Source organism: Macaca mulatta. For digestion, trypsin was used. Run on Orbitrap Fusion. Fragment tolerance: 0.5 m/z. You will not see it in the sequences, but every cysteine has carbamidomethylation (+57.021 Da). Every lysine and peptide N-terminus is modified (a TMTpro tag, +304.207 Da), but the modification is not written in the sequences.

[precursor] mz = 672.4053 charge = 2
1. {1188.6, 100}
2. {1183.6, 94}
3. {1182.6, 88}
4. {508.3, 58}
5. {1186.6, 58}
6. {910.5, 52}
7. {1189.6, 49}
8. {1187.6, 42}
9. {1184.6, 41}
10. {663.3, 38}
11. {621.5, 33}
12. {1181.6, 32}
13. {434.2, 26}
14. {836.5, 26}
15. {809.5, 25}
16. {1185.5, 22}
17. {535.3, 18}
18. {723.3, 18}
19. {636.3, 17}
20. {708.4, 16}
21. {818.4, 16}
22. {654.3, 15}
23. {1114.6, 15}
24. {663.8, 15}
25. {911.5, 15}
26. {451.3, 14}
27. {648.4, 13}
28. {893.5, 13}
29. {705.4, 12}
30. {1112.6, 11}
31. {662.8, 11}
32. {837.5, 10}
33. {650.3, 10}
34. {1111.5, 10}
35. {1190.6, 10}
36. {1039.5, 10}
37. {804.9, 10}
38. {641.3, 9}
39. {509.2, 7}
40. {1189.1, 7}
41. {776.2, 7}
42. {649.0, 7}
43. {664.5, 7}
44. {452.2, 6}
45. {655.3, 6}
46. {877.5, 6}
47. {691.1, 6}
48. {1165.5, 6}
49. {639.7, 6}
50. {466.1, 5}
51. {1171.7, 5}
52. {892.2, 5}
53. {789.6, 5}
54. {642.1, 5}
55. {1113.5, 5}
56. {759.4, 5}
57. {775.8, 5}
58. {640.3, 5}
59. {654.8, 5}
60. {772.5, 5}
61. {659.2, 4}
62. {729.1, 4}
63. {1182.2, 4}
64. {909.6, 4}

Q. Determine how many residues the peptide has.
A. It contains 7 residues.

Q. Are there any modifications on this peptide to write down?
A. No, there is none to report.

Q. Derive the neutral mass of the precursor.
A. First m/z − 1.00728, then × 2: 1342.796 Da.

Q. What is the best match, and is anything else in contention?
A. ETVTTGK (probable, 85%)

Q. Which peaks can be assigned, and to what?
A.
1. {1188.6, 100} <unassigned>
2. {1183.6, 94} <unassigned>
3. {1182.6, 88} <unassigned>
4. {508.3, 58} <y2>
5. {1186.6, 58} <unassigned>
6. {910.5, 52} <y6>
7. {1189.6, 49} <unassigned>
8. {1187.6, 42} <unassigned>
9. {1184.6, 41} <unassigned>
10. {663.3, 38} <parent-H2O(2+)>
11. {621.5, 33} <unassigned>
12. {1181.6, 32} <unassigned>
13. {434.2, 26} <b1>
14. {836.5, 26} <b5>
15. {809.5, 25} <y5>
16. {1185.5, 22} <unassigned>
17. {535.3, 18} <b2>
18. {723.3, 18} <unassigned>
19. {636.3, 17} <unassigned>
20. {708.4, 16} <unassigned>
21. {818.4, 16} <b5-H2O>
22. {654.3, 15} <unassigned>
23. {1114.6, 15} <unassigned>
24. {663.8, 15} <unassigned>
25. {911.5, 15} <y6 13C>
26. {451.3, 14} <y1>
27. {648.4, 13} <unassigned>
28. {893.5, 13} <b6>
29. {705.4, 12} <unassigned>
30. {1112.6, 11} <unassigned>
31. {662.8, 11} <unassigned>
32. {837.5, 10} <b5 13C>
33. {650.3, 10} <unassigned>
34. {1111.5, 10} <unassigned>
35. {1190.6, 10} <unassigned>
36. {1039.5, 10} <unassigned>
37. {804.9, 10} <unassigned>
38. {641.3, 9} <unassigned>
39. {509.2, 7} <y2 13C>
40. {1189.1, 7} <unassigned>
41. {776.2, 7} <unassigned>
42. {649.0, 7} <unassigned>
43. {664.5, 7} <unassigned>
44. {452.2, 6} <unassigned>
45. {655.3, 6} <unassigned>
46. {877.5, 6} <unassigned>
47. {691.1, 6} <unassigned>
48. {1165.5, 6} <unassigned>
49. {639.7, 6} <unassigned>
50. {466.1, 5} <unassigned>
51. {1171.7, 5} <unassigned>
52. {892.2, 5} <unassigned>
53. {789.6, 5} <unassigned>
54. {642.1, 5} <unassigned>
55. {1113.5, 5} <unassigned>
56. {759.4, 5} <unassigned>
57. {775.8, 5} <unassigned>
58. {640.3, 5} <unassigned>
59. {654.8, 5} <unassigned>
60. {772.5, 5} <unassigned>
61. {659.2, 4} <unassigned>
62. {729.1, 4} <unassigned>
63. {1182.2, 4} <unassigned>
64. {909.6, 4} <unassigned>

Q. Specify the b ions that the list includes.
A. b1, b2, b5 and b6.

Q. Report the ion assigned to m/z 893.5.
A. The ion at m/z 893.5 is b6, corresponding to the first 6 residues (ETVTTG), charge 1+.

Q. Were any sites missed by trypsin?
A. None.